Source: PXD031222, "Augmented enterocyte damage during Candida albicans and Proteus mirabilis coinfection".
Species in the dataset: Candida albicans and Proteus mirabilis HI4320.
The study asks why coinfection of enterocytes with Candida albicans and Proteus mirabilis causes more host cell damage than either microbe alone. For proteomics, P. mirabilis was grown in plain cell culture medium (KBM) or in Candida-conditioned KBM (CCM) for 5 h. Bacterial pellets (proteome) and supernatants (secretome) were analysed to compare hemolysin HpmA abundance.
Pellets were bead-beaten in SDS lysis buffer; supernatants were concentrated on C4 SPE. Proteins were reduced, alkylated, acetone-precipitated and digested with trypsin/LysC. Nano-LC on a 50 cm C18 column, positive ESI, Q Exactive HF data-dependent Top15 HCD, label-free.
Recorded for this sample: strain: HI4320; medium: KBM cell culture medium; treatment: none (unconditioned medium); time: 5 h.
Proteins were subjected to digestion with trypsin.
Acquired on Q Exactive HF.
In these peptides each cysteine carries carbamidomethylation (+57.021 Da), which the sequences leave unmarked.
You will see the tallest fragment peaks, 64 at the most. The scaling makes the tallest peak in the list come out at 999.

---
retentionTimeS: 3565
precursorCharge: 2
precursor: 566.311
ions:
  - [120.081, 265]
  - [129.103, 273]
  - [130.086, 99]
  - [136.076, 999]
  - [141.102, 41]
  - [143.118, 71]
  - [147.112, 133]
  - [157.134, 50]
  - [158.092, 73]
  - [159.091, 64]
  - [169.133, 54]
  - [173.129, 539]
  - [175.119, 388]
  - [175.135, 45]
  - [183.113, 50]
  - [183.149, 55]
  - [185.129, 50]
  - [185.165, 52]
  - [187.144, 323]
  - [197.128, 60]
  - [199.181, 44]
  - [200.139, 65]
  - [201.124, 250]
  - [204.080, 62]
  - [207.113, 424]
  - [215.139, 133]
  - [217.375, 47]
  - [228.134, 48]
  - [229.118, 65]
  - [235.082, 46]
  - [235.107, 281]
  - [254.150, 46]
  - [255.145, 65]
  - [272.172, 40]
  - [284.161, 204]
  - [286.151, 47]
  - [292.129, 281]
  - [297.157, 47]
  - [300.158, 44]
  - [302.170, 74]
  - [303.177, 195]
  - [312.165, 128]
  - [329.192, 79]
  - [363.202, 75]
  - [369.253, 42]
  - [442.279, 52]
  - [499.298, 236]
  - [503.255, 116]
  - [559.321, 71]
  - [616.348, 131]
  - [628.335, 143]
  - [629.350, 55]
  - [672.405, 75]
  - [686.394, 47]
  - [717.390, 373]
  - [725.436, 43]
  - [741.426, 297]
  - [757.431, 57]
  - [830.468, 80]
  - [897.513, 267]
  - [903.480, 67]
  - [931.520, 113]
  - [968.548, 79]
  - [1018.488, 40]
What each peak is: 175.12 y1 +R; 272.17 y2 +P; 329.19 y3 +G; 442.28 y4 +I; 499.30 y5 +G; 628.34 y6 +E; 741.43 y7 +I; 897.51 y9 +GV; 968.55 y10 +A; 235.11 b2 +YA; 292.13 b3 +G; 158.09 y1-NH3; 255.15 y2-NH3; 312.17 y3-NH3; 207.11 a2; 228.13 internal AGV; 300.16 internal IEG; 136.08 imm. Y
First choice: YAGVIEGIGPR - very strong, 99%
Chemical formula: C51H82N14O15
Cleavages seen: 10 of 10
From protein: tRNA uridine 5-carboxymethylaminomethyl modification enzyme MnmG (mnmG, B4F0D8)
Residues: 265-275
Peptide ends: one end was not made by the enzyme